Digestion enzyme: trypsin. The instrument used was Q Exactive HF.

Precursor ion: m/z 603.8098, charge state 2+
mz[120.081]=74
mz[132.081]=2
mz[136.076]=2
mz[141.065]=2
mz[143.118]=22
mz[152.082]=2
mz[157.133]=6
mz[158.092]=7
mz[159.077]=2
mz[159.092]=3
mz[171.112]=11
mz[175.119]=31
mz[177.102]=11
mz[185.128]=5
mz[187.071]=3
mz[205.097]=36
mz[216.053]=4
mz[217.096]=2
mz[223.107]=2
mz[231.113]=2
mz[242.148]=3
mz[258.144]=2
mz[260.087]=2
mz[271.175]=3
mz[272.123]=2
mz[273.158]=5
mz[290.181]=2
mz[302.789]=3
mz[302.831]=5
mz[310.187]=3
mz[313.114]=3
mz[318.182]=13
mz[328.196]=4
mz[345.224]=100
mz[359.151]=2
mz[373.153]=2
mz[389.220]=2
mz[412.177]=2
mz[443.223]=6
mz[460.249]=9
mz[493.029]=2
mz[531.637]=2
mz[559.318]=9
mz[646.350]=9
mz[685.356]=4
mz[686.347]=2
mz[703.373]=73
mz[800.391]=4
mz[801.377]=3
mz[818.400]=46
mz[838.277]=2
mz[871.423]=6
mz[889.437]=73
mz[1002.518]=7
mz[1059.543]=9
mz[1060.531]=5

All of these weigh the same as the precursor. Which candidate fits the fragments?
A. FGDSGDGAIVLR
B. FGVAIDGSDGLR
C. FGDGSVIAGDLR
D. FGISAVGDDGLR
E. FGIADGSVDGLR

Selected: E, FGIADGSVDGLR.

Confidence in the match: very high, 99%
Identified fragments: 175.119 y1 | 345.224 y3 | 460.249 y4 | 559.318 y5 | 646.350 y6 | 703.373 y7 | 818.400 y8 | 889.437 y9 | 1002.518 y10 | 1059.543 y11 | 205.097 b2 | 318.182 b3 | 389.220 b4 | 158.092 y1-NH3 | 271.175 y2-NH3 | 328.196 y3-NH3 | 443.223 y4-NH3 | 685.356 y7-H2O | 686.347 y7-NH3 | 800.391 y8-H2O | 801.377 y8-NH3 | 871.423 y9-H2O | 177.102 a2 | 143.118 internal GI-CO | 157.133 internal IA-CO | 159.077 internal AD-CO | 171.112 internal GI | 185.128 internal IA | 187.071 internal AD | 242.148 internal GIA | 260.087 internal DGS | 272.123 internal VDG | 120.081 imm F